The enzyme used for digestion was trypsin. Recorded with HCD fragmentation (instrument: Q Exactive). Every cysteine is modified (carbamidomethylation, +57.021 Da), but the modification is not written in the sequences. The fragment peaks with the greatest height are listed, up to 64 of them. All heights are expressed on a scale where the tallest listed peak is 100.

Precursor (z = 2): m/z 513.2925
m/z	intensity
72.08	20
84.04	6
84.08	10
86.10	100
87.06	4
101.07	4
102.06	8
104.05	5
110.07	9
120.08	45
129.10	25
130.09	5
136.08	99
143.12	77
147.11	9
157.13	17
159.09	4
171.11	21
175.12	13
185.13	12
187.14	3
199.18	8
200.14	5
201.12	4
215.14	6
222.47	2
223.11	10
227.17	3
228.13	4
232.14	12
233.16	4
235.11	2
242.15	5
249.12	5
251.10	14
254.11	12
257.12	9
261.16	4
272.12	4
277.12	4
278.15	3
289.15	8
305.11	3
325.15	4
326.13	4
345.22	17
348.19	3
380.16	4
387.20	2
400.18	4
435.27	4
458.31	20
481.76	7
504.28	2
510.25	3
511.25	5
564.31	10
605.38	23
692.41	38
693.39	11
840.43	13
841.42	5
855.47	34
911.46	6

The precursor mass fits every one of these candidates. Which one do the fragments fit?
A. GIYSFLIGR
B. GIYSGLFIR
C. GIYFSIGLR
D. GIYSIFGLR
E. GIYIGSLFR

Pick A, GIYSFLIGR. b and y ions with a match: 8 for A, 6 for B, 6 for C, 6 for D and 6 for E.

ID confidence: very high
Fragment annotation: 175.12 is y1; 232.14 is y2; 345.22 is y3; 458.31 is y4; 605.38 is y5; 692.41 is y6; 855.47 is y7; 171.11 is b2; 143.12 is a2; 504.28 is precursor-H2O++; 199.18 is internal-LI-CO; 223.11 is internal-YS-CO; 227.17 is internal-LI; 233.16 is internal-FL-CO; 235.11 is internal-SF; 251.10 is internal-YS; 261.16 is internal-FL; 348.19 is internal-SFL; 511.25 is internal-IYSF; 86.10 is immonium L/I; 120.08 is immonium F; 136.08 is immonium Y